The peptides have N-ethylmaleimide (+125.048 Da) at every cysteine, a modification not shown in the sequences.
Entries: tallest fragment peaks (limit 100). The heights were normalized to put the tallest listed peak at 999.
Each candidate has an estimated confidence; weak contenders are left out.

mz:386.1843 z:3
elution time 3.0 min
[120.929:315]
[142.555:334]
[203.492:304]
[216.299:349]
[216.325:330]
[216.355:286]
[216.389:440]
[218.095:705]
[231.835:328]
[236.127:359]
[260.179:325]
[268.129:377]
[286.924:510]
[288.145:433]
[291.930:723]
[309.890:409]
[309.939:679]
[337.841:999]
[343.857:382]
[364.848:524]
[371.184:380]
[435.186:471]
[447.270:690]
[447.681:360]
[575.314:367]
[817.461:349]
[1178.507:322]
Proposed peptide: RMM[Oxidation]M[Oxidation]QSGRK
Certainty: 75%
Alternatives: RM[Oxidation]MM[Oxidation]QSGRK (15%)
The site of the modification is ambiguous.
Precursor neutral mass: 1155.531 Da
Explained peaks under the best match:
  218.095 b3(2+)
  288.145 b2
  371.184 b3-64
  435.186 b3
  447.270 y4

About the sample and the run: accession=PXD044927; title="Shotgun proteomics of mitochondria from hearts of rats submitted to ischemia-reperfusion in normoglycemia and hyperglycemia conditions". The sample comes from Rattus norvegicus. Recorded for this sample: material: cardiac mitochondria; treatment: ex vivo ischemia-reperfusion; medium: hyperglycemic Krebs-Henseleit buffer. The proteins were cleaved with trypsin. The instrument in this experiment was Q Exactive HF.